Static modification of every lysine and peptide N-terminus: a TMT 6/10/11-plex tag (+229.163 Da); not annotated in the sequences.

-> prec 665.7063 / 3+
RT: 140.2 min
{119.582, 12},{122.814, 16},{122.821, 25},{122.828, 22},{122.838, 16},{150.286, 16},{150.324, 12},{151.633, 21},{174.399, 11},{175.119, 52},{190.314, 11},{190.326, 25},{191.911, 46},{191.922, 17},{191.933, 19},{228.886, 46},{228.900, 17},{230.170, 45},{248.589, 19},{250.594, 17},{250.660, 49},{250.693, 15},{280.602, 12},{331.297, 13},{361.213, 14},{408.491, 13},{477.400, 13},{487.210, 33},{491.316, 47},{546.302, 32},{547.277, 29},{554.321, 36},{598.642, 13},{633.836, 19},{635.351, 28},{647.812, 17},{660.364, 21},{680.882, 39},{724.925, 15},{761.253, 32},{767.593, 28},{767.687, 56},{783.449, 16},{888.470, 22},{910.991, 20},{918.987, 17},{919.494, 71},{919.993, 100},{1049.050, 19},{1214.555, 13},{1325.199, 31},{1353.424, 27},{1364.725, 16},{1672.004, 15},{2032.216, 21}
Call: MADLLDKDIFAER
Probability: 0.99
Share of listed intensity explained: 23%
Backbone bonds with an ion: 6 of 12
Stretches of unproven order: A2-D3, L5-D6, K7-D8, I9-E12
Ion assignments: 175.12 = y1, 230.17 = tag ion, 680.88 = b8^2+, 554.32 = y7^2+, 547.28 = b3, 635.35 = y5, 888.47 = b6, 660.36 = b4, 910.99 = b12^2+, 724.93 = y10^2+, 361.21 = b1

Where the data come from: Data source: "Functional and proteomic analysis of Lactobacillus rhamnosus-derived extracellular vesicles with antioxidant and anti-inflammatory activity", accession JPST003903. Sample: Lacticaseibacillus rhamnosus. Conditions of this sample: strain: BS-Pro-8 (KCTC 15876BP); material: bacterial vesicles (extracellular vesicles and cell-derived vesicles, pooled); method: TMT 6-plex, nano-LC C18, Orbitrap Exploris 480; tmt channels: extracellular vesicles and cell-derived vesicles. The proteins were cleaved with trypsin. Fragmentation = HCD.